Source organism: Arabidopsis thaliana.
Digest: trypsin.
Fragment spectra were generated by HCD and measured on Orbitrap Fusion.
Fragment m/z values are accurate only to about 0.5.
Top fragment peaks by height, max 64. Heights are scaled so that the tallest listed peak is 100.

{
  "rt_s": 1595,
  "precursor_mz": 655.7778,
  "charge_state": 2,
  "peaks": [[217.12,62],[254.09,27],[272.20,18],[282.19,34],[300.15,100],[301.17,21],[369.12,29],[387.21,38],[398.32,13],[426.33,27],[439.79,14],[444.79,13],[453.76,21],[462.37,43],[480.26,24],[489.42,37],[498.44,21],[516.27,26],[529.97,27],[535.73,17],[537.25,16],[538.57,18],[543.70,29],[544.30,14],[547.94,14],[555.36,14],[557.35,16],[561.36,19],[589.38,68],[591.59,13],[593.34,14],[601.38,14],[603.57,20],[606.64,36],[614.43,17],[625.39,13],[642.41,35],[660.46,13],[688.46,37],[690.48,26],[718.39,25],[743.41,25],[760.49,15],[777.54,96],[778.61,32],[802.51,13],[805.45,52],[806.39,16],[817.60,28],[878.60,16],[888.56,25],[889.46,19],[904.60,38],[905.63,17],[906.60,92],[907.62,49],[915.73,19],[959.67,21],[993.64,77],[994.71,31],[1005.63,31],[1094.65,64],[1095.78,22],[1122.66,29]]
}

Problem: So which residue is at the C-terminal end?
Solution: The residue is alanine (A).

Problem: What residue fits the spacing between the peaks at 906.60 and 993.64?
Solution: The gap comes to 87.04. The residue that fits is serine (S), residue mass 87.03.

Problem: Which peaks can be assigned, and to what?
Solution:
mz,ion
777.54,y7
906.60,y8
993.64,y9
1094.65,y10
217.12,b2
805.45,b8-17
907.62,y8 13C
489.42,y4
778.61,y7 13C
994.71,y9 13C
1122.66,b10
690.48,y6
516.27,b5-18
888.56,y8-18
1095.78,y10 13C
959.67,b9
603.57,y5
806.39,b8-17 13C
760.49,y7-17
547.94,y10^2

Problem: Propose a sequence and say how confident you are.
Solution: DTTSESSNHYVA
Match confidence: 99%

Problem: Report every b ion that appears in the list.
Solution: b2, b9 and b10.